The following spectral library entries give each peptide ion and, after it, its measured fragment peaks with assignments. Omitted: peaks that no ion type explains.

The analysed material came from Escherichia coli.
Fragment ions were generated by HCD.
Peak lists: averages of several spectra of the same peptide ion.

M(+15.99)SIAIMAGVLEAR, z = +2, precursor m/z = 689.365
[171.076,9] <b(2)-CH4SO>,[173.129,28] <internal SI-CO>,[175.119,52] <y(1)>,[183.113,9] <internal SI-H2O>,[185.165,30] <internal VL-CO>,
[201.124,25] <internal SI>,[207.081,13] <a(2)>,[213.160,14] <internal VL>,[228.135,10] <internal AGV>,[235.075,45] <b(2)>,
[246.157,24] <y(2)>,[284.160,17] <b(3)-CH4SO>,[320.165,13] <a(3)>,[330.149,12] <b(3)-H2O>,[348.159,67] <b(3)>,
[401.185,9] <b(4)-H2O>,[419.196,25] <b(4)>,[488.283,10] <y(4)>,[644.375,38] <y(6)>,[663.325,13] <b(6)>,
[715.411,44] <y(7)>,[846.450,78] <y(8)>,[959.535,54] <y(9)>,[1030.572,100] <y(10)>,[1143.657,21] <y(11)>
Confidence: 99%